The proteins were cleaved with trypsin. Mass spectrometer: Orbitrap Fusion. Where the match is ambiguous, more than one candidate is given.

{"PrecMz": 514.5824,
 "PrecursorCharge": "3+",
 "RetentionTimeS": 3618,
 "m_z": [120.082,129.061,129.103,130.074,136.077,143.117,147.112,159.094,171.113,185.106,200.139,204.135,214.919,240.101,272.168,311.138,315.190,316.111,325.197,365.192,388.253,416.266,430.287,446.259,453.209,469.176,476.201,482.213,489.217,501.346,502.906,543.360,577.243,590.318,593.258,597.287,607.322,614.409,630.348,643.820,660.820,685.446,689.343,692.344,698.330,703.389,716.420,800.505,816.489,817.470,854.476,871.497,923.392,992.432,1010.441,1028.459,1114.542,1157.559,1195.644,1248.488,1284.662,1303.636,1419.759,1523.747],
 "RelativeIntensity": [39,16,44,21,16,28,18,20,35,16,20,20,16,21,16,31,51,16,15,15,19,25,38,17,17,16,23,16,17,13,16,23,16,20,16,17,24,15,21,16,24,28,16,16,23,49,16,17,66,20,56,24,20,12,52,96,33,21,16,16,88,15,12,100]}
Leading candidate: EQAVYPVASLIEGK plus a calcium ion in place of two protons (+37.947 Da), site not determined - speculative
Measured neutral mass: 1540.725 Da
Marked peaks:
| m/z | ion |
|---|---|
| 129.103 | y1-H2O |
| 136.077 | immonium Y |
| 147.112 | y1 |
| 204.135 | y2 |
| 240.101 | b2-H2O |
| 311.138 | b3-H2O |
| 597.287 | y5 |
| 607.322 | y11²⁺ |
| 1114.542 | y10 |
| 1284.662 | y12 |